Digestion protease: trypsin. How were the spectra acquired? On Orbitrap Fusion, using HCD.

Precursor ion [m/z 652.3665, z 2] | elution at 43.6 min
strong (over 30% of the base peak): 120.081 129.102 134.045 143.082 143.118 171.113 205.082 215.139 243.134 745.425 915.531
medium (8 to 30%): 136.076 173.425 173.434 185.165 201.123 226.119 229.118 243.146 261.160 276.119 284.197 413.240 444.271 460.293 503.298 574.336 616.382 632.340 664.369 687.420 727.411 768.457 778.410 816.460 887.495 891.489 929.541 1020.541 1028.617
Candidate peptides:
1. AVIELNKFLAAD - almost certain
Modified residues: none
Chemical formula: C60H98N14O18
Theoretical neutral mass: 1302.7184 Da
Share of listed intensity explained: 70%
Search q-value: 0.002
From protein: Caffeoyl-CoA O-methyltransferase (BVRB_004790, A0A0J8B3S8)
Residues: 205-216
Observed mass: 1302.718 Da
Order not fixed by the main ion series: A1-V2
Fragment assignments: immonium F at 120.081, y1 at 134.045, internal-AA at 143.082, a2 at 143.118, b2 at 171.113, y2 at 205.082, internal-IE-CO at 215.139, internal-IE at 243.134, internal-NK at 243.146, internal-FL at 261.160, y3 at 276.119, b3 at 284.197, b4 at 413.240, internal-KFLA at 460.293, internal-LNKF at 503.298, y6 at 664.369, b7 at 768.457, y7 at 778.410, y8 at 891.489, b8 at 915.531, y9 at 1020.541, b9 at 1028.617